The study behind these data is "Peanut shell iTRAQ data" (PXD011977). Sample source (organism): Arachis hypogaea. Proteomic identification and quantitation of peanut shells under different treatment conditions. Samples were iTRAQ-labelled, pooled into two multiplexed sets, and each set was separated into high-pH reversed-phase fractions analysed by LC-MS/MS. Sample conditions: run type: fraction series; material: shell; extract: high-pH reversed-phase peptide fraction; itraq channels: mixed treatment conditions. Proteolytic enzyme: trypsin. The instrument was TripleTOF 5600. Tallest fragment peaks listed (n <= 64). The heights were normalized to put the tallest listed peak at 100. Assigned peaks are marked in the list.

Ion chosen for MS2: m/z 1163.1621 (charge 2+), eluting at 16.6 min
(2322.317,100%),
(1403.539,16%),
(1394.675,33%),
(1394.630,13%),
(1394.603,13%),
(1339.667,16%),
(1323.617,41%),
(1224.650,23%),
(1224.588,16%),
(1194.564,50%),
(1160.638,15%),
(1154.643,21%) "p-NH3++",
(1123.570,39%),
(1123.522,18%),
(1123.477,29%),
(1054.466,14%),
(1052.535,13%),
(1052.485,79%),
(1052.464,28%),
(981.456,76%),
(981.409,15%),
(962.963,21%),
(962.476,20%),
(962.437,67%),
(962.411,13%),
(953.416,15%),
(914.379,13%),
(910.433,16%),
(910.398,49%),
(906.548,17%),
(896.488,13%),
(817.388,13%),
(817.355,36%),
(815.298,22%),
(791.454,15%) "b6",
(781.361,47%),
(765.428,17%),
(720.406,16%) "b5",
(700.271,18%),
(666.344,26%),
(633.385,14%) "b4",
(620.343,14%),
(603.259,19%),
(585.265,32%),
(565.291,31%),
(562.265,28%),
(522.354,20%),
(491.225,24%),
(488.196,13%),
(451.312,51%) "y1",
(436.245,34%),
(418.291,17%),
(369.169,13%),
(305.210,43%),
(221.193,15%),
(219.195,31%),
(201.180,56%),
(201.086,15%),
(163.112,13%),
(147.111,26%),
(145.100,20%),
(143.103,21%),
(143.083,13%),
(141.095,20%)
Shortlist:
1. [iTRAQ8plex]-GSALSALQGTNDEIGRK[iTRAQ8plex]	90%
Formula: C84[13C]14H169N29[15N]2O33
Precursor error: +8.0 ppm
Explained intensity: 7%
Backbone bonds with an ion: 4 of 16
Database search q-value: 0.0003
Measured neutral mass: 2324.310 Da